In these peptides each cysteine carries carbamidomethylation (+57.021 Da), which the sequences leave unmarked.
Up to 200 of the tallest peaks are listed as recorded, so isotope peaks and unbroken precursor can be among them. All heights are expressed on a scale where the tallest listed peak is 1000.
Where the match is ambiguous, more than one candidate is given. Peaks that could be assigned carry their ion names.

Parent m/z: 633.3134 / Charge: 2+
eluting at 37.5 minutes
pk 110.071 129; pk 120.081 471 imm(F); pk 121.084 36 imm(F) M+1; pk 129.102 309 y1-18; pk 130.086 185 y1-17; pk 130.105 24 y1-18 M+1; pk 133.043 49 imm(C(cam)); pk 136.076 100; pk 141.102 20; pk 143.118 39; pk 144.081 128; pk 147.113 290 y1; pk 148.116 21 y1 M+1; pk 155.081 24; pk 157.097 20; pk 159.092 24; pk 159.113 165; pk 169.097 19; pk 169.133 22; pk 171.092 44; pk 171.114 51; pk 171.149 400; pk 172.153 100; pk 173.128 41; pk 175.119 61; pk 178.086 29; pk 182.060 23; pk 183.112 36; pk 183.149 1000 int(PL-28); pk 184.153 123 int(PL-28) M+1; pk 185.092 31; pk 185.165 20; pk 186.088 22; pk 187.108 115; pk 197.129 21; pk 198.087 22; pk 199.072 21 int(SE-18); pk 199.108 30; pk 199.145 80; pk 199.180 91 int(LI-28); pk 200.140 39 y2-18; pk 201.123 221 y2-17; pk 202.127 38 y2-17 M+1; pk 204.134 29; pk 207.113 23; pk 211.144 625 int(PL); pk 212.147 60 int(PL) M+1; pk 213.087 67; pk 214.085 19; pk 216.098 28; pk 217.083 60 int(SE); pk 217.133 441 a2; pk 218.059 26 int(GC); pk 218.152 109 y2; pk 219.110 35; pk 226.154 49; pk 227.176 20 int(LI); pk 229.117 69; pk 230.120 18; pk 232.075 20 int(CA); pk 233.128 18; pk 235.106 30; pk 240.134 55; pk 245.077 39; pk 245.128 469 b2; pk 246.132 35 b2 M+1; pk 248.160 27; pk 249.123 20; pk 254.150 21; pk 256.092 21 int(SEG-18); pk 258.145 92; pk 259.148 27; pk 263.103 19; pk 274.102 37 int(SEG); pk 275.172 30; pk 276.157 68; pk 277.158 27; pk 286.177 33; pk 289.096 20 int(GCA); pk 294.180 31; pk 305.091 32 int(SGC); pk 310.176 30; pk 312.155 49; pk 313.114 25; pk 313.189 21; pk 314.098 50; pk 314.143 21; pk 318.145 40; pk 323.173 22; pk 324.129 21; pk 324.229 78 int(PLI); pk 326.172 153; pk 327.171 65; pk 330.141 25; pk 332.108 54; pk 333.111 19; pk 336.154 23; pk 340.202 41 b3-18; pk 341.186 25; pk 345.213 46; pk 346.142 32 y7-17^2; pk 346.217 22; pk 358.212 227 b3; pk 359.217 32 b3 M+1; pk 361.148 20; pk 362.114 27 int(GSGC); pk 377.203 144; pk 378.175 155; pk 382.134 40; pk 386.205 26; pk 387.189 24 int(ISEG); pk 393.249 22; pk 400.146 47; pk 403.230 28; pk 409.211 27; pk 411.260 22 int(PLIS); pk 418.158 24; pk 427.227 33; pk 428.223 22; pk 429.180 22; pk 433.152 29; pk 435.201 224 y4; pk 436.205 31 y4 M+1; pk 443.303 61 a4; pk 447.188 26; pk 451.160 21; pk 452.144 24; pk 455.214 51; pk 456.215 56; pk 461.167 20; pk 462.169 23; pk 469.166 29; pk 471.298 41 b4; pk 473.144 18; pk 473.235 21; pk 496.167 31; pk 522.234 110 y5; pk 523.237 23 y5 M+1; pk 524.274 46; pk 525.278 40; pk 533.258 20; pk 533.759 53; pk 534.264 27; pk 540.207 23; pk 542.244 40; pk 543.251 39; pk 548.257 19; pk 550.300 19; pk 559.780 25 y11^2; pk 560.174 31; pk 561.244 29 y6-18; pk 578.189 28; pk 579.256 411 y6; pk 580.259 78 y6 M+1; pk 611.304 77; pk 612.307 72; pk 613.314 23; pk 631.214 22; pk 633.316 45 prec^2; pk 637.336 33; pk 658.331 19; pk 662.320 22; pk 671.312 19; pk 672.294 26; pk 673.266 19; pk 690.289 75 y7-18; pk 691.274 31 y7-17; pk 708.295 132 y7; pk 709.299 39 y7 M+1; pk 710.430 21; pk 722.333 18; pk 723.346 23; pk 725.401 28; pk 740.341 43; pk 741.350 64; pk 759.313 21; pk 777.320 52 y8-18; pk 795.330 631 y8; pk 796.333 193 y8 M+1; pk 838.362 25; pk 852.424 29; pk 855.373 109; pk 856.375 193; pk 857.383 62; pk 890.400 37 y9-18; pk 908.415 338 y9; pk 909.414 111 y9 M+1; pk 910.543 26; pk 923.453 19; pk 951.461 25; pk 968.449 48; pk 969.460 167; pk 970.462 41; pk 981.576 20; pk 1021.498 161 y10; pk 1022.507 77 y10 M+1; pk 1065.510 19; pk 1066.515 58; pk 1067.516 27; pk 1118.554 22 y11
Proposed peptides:
  FPLISEGSGCAK 99%
PTMs: only the fixed ones | Mass error: +0.1 ppm | Share of listed intensity explained: 58% | Backbone bonds with an ion: 10 of 11 | Neutral mass: 1264.612 Da | Order taken from the database: G9-C10

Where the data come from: Experimental condition: run type: standard. Note that fragmentation was by HCD. These are synthetic peptides, not a digest.